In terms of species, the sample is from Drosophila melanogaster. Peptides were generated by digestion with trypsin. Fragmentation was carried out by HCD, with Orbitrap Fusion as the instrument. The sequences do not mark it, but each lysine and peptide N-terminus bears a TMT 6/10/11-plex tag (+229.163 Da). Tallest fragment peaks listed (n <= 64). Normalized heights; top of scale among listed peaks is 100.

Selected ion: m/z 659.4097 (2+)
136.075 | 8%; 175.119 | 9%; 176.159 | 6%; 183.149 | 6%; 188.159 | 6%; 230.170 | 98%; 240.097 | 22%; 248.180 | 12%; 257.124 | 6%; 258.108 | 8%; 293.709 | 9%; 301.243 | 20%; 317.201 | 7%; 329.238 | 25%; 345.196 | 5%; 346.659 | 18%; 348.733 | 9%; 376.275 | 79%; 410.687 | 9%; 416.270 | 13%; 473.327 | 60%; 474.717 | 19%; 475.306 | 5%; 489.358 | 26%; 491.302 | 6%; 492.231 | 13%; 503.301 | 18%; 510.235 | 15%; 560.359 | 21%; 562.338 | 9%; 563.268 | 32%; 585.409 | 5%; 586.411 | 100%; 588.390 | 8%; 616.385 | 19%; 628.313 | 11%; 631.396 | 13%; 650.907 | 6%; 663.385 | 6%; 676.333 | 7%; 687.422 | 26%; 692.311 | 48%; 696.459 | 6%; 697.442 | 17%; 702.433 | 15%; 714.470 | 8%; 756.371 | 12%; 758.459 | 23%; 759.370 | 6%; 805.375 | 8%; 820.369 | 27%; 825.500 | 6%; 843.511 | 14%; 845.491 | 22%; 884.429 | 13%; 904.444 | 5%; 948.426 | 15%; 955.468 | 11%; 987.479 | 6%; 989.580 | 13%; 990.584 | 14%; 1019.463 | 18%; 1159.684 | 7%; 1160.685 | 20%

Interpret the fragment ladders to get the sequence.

The precursor is at m/z 659.4097, its charge is 2+, and its neutral mass is 1316.805 Da.

The y ions, taken from the C-terminus, build up from water plus a proton (19.018):
y1 376.275: +357.257 = K(+229.16)
y2 473.327: +97.052 = P
y3 560.359: +87.032 = S
y4 631.396: +71.037 = A
y5 702.433: +71.037 = A
y? 989.580: +287.147 = tentatively M + R, order unknown
From the last y ion up to MH+: 328.23 = V with the terminal +229.16

b series, read from the N-terminus, starting from a proton (1.007):
b1 329.238: +328.231 = V with the terminal +229.16
b2 416.270: +87.032 = S
b3 503.301: +87.031 = S
b4 616.385: +113.084 = L/I
b5 687.422: +71.037 = A
b6 758.459: +71.037 = A
b7 845.491: +87.032 = S
Beyond the last b ion, up to the whole peptide (MH+, less water): 454.31 = tentatively K(+229.16) + P, order unknown

It matches VSSLAASPK, which is 1316.807 Da by calculation. The masses do not tell L from I, so that choice is not read from the ladders.

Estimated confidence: near certain, 99%
What each peak is: 230.170 whole tag, 301.243 a1, 329.238 b1, 376.275 y1, 416.270 b2, 473.327 y2, 475.306 a3, 503.301 b3, 560.359 y3, 588.390 a4, 616.385 b4, 631.396 y4, 687.422 b5, 702.433 y5, 758.459 b6, 845.491 b7, 989.580 y8, 990.584 y8 13C